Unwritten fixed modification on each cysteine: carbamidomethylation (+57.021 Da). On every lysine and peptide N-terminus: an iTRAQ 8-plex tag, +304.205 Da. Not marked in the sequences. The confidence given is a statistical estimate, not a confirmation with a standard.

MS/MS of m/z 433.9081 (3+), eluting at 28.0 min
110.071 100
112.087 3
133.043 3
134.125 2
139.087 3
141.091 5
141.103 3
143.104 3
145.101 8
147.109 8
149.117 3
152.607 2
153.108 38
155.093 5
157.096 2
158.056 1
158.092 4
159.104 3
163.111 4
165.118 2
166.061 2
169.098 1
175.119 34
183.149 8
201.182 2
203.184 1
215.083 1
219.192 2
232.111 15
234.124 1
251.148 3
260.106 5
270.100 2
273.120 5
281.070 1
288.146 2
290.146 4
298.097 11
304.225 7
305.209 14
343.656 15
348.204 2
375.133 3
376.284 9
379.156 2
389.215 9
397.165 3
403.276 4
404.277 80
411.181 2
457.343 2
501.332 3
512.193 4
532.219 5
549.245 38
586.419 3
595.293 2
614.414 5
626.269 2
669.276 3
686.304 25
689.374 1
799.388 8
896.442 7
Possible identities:
1. VPLHCVDR (0.99)
Modified residues: only the fixed ones
Elemental formula: C49[13C]7H94N17[15N]O15S
Calculated monoisotopic mass: 1298.7072 Da
Explained intensity: 73%
Measured neutral mass: 1298.702 Da
Peak assignments: 175.119: y(1) +R, 290.146: y(2) +D, 389.215: y(3) +V, 549.245: y(4) +C, 686.304: y(5) +H, 343.656: y(5)^2, 799.388: y(6) +L, 896.442: y(7) +P, 404.277: b(1) +V, 501.332: b(2) +P, 614.414: b(3) +L, 158.092: y(1)-17, 273.120: y(2)-17, 532.219: y(4)-17, 669.276: y(5)-17, 376.284: a(1), 586.419: a(3), 232.111: internal CV-28, 251.148: internal LH, 260.106: internal CV, 270.100: internal HC-28, 298.097: internal HC, 348.204: internal PLH, 375.133: internal CVD, 397.165: internal HCV, 411.181: internal LHC, 512.193: internal HCVD, 110.071: H immonium, 112.087: R-17 immonium, 133.043: C(cam) immonium

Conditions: Sample organism: Capra hircus. Recorded for this sample: strain: Anhui white goat; material: ovary; itraq mix: prepubertal and pubertal ovaries. Protein cleavage by trypsin. Instrument = Q Exactive HF.